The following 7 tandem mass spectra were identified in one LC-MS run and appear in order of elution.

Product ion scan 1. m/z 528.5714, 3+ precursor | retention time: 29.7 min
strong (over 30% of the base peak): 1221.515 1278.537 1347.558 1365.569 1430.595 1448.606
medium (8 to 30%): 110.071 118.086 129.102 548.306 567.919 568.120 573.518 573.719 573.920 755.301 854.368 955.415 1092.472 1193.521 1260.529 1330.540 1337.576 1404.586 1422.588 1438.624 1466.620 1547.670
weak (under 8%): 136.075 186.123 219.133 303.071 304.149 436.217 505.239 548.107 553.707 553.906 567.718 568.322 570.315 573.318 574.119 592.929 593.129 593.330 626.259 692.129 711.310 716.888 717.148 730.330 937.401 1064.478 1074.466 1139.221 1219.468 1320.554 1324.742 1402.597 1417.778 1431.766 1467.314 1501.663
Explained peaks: 118.086 is y1 +V; 219.133 is y2 +T; 730.330 is y7; 186.123 is b2 +KG; 436.217 is b4 +SY; 626.259 is b6 +SC; 755.301 is b7 +E; 854.368 is b8 +V; 955.415 is b9 +T; 1092.472 is b10 +H; 1221.515 is b11 +E; 1278.537 is b12 +G; 1365.569 is b13 +S; 1466.620 is b14 +T; 505.239 is b5-18; 937.401 is b9-18; 1074.466 is b10-18; 1260.529 is b12-18; 1347.558 is b13-18; 1448.606 is b14-18; 1064.478 is a10; 1193.521 is a11; 1337.576 is a13; 1438.624 is a14; 110.071 is immonium H; 136.075 is immonium Y
Candidates:
#1 KGSYSCEVTHEGSTV, probability 99%
Formula: C65H102N18O26S | Calculated monoisotopic mass: 1582.6933 Da | Explained intensity: 60%

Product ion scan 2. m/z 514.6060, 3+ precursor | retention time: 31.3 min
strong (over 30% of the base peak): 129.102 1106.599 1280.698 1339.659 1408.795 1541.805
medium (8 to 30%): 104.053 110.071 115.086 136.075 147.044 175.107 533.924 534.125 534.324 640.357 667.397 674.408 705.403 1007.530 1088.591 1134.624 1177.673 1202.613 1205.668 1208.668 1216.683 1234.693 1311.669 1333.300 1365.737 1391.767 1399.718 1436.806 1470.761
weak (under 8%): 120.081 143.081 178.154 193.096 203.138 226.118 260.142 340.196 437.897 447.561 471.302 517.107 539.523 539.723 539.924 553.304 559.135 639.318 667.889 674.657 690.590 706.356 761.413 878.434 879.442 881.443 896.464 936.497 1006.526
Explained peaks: 203.138 is y2 +AI; 340.196 is y3 +H; 639.318 is y6 +NNA; 881.443 is y8 +EI; 1399.718 is y12; 1470.761 is y13 +A; 143.081 is b2 +AA; 1202.613 is b11; 1339.659 is b12 +H; 115.086 is a2; 1311.669 is a12; 1541.805 is parent; 110.071 is immonium H; 120.081 is immonium F
Candidates:
#1 AADKFKEINNAHAI, probability 90%
Formula: C68H108N20O21 | Calculated monoisotopic mass: 1540.7998 Da | Explained intensity: 24%

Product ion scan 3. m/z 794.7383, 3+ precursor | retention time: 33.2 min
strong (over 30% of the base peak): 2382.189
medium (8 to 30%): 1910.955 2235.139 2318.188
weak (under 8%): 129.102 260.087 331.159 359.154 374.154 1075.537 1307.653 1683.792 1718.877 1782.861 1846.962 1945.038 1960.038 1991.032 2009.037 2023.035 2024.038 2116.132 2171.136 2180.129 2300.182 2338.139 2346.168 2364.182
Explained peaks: 374.154 is y3 +PEE; 1307.653 is y11; 1683.792 is y14 +FND; 1782.861 is y15 +V; 1910.955 is y16 +K; 2024.038 is y17 +I; 2180.129 is y19 +GV; 260.087 is b3 +SDG; 359.154 is b4 +V; 1075.537 is b10; 2009.037 is b18; 2235.139 is b20 +PE; 1846.962 is y16-64; 1960.038 is y17-64; 2116.132 is y19-64; 1945.038 is b18-64; 1991.032 is b18-18; 2171.136 is b20-64; 331.159 is a4; 2382.189 is parent
Candidates:
#1 SDGVIKVFNDM(+15.99)KVRKSSTPEE, probability 90%
Formula: C101H168N28O36S | Calculated monoisotopic mass: 2381.1897 Da | Explained intensity: 82%

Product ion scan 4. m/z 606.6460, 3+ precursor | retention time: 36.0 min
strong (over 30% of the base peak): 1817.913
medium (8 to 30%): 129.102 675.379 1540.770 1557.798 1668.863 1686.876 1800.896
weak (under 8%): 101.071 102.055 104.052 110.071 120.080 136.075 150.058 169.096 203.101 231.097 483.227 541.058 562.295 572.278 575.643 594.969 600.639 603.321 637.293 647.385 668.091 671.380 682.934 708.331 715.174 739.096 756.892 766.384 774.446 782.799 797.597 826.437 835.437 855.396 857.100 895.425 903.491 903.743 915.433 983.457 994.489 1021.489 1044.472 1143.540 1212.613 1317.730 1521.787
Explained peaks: 150.058 is y1 +M; 915.433 is y8; 1044.472 is y9 +E; 1143.540 is y10 +V; 572.278 is y10^2; 562.295 is b4; 675.379 is b5 +I; 774.446 is b6 +V; 903.491 is b7 +E; 1540.770 is b13; 1668.863 is b14 +K; 647.385 is a5; 600.639 is parent-18^3; 1817.913 is parent; 102.055 is immonium E; 104.052 is immonium M; 136.075 is immonium Y
Candidates:
#1 IREYIVEYSRSGSKM, probability 90%
Formula: C79H128N22O25S | Calculated monoisotopic mass: 1816.9142 Da | Explained intensity: 59%

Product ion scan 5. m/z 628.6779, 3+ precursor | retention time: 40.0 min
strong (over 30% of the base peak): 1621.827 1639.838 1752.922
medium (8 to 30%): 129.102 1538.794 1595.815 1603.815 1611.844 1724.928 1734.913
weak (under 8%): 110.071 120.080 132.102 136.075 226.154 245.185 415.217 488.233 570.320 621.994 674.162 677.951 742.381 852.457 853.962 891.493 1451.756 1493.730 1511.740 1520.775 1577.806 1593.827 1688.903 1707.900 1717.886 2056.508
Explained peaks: 132.102 is y1 +I; 245.185 is y2 +I; 891.493 is y8; 226.154 is b2 +KP; 570.320 is b5 +ESK; 1451.756 is b12; 1538.794 is b13 +S; 1639.838 is b14 +T; 1752.922 is b15 +I; 1520.775 is b13-18; 1621.827 is b14-18; 1734.913 is b15-18; 1611.844 is a14; 1724.928 is a15; 120.080 is immonium F; 136.075 is immonium Y
Candidates:
#1 KPESKYFLTRNSSTII, probability 90%
Formula: C85H138N22O26 | Calculated monoisotopic mass: 1883.0153 Da | Explained intensity: 79%

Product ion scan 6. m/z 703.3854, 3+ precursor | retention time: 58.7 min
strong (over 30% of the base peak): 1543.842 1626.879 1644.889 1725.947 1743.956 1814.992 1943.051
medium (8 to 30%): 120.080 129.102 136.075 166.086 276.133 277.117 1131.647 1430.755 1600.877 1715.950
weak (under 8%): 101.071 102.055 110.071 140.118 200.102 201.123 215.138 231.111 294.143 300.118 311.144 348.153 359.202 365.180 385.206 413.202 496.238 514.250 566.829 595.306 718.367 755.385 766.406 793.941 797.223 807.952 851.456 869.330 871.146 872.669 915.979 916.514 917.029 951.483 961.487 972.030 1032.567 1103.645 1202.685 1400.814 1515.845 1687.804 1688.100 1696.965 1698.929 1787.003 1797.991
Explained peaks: 166.086 is y1 +F; 294.143 is y2 +Q; 365.180 is y3 +A; 1131.647 is b9; 1430.755 is b12 +PSD; 1543.842 is b13 +I; 1644.889 is b14 +T; 1743.956 is b15 +V; 1814.992 is b16 +A; 1943.051 is b17 +Q; 972.030 is b17^2; 276.133 is y2-18; 277.117 is y2-17; 348.153 is y3-17; 1626.879 is b14-18; 1725.947 is b15-18; 201.123 is a2; 1103.645 is a9; 1515.845 is a13; 1715.950 is a15; 1787.003 is a16; 200.102 is int AQ; 215.138 is int IT; 300.118 is int PSD; 413.202 is int PSDI; 514.250 is int PSDIT; 101.071 is immonium Q; 120.080 is immonium F; 136.075 is immonium Y
Candidates:
#1 DIDKRKYLVPSDITVAQF, probability 90%
Formula: C96H154N24O29 | Calculated monoisotopic mass: 2107.1314 Da | Explained intensity: 86%

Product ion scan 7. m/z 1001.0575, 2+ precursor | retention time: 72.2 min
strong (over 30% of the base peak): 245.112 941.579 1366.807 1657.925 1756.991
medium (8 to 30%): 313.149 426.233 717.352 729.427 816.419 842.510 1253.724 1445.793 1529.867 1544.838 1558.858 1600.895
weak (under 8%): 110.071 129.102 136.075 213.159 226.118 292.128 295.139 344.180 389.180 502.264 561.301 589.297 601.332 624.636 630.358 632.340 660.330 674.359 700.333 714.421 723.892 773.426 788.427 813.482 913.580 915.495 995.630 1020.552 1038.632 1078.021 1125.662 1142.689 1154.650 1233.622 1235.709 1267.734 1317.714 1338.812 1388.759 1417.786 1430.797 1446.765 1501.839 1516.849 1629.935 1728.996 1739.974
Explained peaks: 245.112 is y2 +PE; 344.180 is y3 +V; 630.358 is b5; 729.427 is b6 +V; 842.510 is b7 +L; 941.579 is b8 +V; 1038.632 is b9 +P; 1125.662 is b10 +S; 1253.724 is b11 +Q; 1366.807 is b12 +L; 1529.867 is b13 +Y; 1600.895 is b14 +A; 1657.925 is b15 +G; 1756.991 is b16 +V; 1235.709 is b11-18; 1739.974 is b16-17; 913.580 is a8; 1338.812 is a12; 1629.935 is a15; 1728.996 is a16; 213.159 is int LV; 226.118 is int PQ; 292.128 is int QY; 295.139 is int PSQ-18; 313.149 is int PSQ; 389.180 is int PQY; 426.233 is int PSQL; 502.264 is int PQYL; 589.297 is int PSQLY; 601.332 is int PQYLV; 660.330 is int PSQLYA; 714.421 is int PQYLVL; 136.075 is immonium Y
Candidates:
#1 KPQYLVLVPSQLYAGVPE, probability 99%
Formula: C95H149N21O26 | Calculated monoisotopic mass: 2000.0983 Da | Explained intensity: 77%

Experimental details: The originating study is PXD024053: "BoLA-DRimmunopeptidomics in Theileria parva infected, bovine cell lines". The sample was taken from Bos taurus. Cell lysis, BoLA-I depletion then BoLA-DR immunoaffinity capture (ILA-21), acid elution, RP-HPLC fractionation with odd/even pooling; nanoLC-MS/MS on PepMap C18, HCD top20 on Orbitrap Fusion Lumos or Q Exactive HF-X. Enzyme field: none; sample not digested.